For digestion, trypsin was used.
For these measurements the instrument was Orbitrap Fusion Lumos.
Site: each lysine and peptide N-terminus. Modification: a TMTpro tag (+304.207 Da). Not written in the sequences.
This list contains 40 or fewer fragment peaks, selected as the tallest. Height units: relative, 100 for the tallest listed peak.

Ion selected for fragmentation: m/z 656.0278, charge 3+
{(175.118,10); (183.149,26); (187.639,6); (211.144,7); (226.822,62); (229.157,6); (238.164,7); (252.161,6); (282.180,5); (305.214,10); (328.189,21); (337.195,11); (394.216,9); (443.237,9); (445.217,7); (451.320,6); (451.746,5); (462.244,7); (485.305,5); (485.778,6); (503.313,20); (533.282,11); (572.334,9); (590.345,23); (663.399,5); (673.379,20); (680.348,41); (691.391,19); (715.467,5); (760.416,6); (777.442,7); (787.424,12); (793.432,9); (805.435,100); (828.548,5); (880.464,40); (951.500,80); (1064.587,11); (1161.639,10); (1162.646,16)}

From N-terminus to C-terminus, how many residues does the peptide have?
It has 15 residues.

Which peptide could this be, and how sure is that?
1. PTSTNPIASIFAWTR	99%

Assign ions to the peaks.
175.118 -> y1; 183.149 -> internal-PI-CO; 211.144 -> internal-PI; 282.180 -> internal-PIA; 305.214 -> tag ion; 445.217 -> y3-NH3; 462.244 -> y3; 485.305 -> b2-H2O; 503.313 -> b2; 533.282 -> y4; 572.334 -> b3-H2O; 590.345 -> b3; 663.399 -> a4; 673.379 -> b4-H2O; 680.348 -> y5; 691.391 -> b4; 777.442 -> a5; 787.424 -> b5-H2O; 793.432 -> y6; 805.435 -> b5; 880.464 -> y7; 951.500 -> y8; 1064.587 -> y9; 1161.639 -> y10